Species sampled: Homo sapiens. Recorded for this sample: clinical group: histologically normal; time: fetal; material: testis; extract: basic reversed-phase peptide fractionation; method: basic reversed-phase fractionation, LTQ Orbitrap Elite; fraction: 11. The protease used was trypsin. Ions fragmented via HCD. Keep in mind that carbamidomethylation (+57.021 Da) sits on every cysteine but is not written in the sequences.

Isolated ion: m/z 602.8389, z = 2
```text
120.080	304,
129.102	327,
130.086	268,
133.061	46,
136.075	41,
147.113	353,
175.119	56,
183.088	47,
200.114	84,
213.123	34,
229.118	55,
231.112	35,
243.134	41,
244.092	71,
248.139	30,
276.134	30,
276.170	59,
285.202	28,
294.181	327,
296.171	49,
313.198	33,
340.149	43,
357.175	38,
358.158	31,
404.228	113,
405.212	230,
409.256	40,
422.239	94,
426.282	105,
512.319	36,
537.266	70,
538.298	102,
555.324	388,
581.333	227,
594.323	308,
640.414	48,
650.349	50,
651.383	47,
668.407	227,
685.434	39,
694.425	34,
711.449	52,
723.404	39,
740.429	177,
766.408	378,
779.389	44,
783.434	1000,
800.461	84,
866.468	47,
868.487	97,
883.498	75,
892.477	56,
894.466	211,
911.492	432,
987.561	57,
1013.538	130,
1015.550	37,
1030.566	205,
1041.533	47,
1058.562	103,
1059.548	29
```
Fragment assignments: 147.11 y1, 294.18 y2, 422.24 y3, 537.27 y4, 650.35 y5, 779.39 y6, 892.48 y7, 200.11 b1, 313.20 b2, 426.28 b3, 555.32 b4, 668.41 b5, 783.43 b6, 911.49 b7, 1058.56 b8, 129.10 y1-H2O, 130.09 y1-NH3, 276.17 y2-H2O, 404.23 y3-H2O, 405.21 y3-NH3, 296.17 b2-NH3, 409.26 b3-NH3, 538.30 b4-NH3, 651.38 b5-NH3, 766.41 b6-NH3, 894.47 b7-NH3, 1041.53 b8-NH3, 285.20 a2, 640.41 a5, 883.50 a7, 1030.57 a8, 594.32 parent-NH3²⁺, 229.12 internal LD, 243.13 internal LE, 244.09 internal DQ, 248.14 internal QF-CO, 276.13 internal QF, 340.15 internal ELD-H2O, 357.18 internal LDQ, 358.16 internal ELD, 120.08 imm(F)
Candidates:
- [+43.0058]-RILELDQFK [99%]
Modified residues: carbamylation on the N-terminus
Calculated mass: 1203.6612 Da
Mass error: +1.7 ppm
Intensity explained: 83%
Species: Homo sapiens
Observed mass: 1203.663 Da
Order taken from the database: none